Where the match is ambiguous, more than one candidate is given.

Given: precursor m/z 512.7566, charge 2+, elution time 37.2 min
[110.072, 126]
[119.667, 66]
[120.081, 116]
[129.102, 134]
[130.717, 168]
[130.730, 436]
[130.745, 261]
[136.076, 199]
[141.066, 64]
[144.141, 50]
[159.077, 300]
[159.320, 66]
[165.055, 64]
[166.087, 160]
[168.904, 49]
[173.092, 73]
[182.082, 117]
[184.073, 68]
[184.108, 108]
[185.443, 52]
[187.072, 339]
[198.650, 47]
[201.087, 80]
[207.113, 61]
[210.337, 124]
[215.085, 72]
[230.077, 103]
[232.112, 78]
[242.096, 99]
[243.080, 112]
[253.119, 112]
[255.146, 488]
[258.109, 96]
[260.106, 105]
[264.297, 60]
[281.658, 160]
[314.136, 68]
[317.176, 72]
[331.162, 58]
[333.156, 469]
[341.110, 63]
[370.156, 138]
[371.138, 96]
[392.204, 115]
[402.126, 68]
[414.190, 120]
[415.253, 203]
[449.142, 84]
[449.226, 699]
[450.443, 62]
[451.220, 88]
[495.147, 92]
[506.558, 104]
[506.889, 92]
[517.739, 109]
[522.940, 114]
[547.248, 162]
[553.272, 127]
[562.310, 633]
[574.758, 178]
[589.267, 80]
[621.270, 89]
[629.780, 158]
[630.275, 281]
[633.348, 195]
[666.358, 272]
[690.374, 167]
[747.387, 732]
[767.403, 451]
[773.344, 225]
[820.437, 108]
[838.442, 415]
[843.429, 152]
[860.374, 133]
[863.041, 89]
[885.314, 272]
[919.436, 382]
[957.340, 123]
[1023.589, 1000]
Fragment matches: 767.403 [y6], 838.442 [y7], 187.072 [b2], 159.077 [a2], 666.358 [y5], 136.076 [immonium Y], 843.429 [b8], 553.272 [y4], 182.082 [y1], 820.437 [y7-H2O], 258.109 [b3]
Assignment: DAATIRSQY 0.99
PTMs: none
Elemental formula: C43H69N13O16
Precursor mass error: +0.1 ppm
Protein match: Envoplakin (EVPL, Q92817)
Position in protein: 203-211
Protein's organism: Homo sapiens
Observed mass: 1023.499 Da

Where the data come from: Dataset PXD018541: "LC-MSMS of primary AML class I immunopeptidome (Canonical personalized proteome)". Sample source (organism): Homo sapiens. The sample: material: xenograft tumor from NSG mouse; clinical group: acute myeloid leukemia; extract: MHC class I peptides. Data were acquired on peptides that had not been treated with a protease. Spectra were acquired on Q Exactive HF.